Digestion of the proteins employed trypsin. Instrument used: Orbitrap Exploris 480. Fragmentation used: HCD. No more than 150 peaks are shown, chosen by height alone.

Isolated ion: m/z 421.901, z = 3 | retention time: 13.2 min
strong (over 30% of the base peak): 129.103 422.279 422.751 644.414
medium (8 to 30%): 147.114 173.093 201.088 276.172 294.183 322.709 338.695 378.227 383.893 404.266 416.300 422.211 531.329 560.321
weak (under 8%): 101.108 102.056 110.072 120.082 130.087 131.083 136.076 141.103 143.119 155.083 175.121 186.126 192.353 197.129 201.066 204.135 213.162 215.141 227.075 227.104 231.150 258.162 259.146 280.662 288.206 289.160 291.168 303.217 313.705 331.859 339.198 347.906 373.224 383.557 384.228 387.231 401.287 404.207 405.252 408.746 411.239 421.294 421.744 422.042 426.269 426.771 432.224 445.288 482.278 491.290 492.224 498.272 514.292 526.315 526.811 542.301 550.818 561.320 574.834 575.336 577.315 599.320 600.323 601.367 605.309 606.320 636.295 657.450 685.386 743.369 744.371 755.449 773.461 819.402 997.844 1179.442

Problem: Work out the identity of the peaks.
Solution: [(147.114, "y1 +K"), (303.217, "y2 +R"), (445.288, "y4 +AA"), (560.321, "y5 +D"), (280.662, "y5++"), (550.818, "y10++"), (492.224, "b4"), (605.309, "b5 +L"), (819.402, "b7 +VD"), (129.103, "y1-H2O"), (130.087, "y1-NH3"), (542.301, "y5-H2O"), (755.449, "y7-NH3"), (378.227, "y7-NH3++"), (577.315, "a5"), (101.108, "imm(K)"), (136.076, "imm(Y)"), (561.320, "y5 13C")]

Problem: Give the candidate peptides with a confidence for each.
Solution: YGRDLVDAARK
Posterior probability: 99%

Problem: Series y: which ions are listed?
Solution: y1, y2, y4, y5 and y10.